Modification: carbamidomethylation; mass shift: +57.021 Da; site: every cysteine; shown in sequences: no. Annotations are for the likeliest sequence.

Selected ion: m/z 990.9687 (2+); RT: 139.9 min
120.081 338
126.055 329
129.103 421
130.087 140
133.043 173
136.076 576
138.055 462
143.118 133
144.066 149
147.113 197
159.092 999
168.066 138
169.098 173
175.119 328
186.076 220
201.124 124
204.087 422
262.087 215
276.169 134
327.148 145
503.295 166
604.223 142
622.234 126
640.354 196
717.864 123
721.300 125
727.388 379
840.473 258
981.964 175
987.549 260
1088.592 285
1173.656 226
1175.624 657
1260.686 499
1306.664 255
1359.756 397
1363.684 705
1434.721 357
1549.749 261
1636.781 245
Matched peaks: 120.081 immonium F; 159.092 immonium W; 175.119 y1; 201.124 int(LS); 276.169 y2; 327.148 b3-H2O; 503.295 y4; 640.354 y5; 717.864 y13^2; 727.388 y6; 840.473 y7; 981.964 p-H2O^2; 987.549 y8; 1088.592 y9; 1175.624 y10; 1306.664 y11; 1363.684 y12; 1434.721 y13; 1549.749 y14; 1636.781 y15
Proposed peptide: GTWSDAGMSTFLSHQVTR
Confidence: confident
Elemental formula: C85H129N25O28S
Calculated monoisotopic mass: 1979.9160 Da
Bond coverage: 14 of 17
Observed mass: 1979.923 Da

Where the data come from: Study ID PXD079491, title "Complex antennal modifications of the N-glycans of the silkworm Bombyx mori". The sample was sourced from Bombyx mori. Sample details: extract: HILIC glycopeptide enrichment, trypsin in-solution digest. The sample was digested using trypsin. Instrument and fragmentation method: Q Exactive HF, HCD.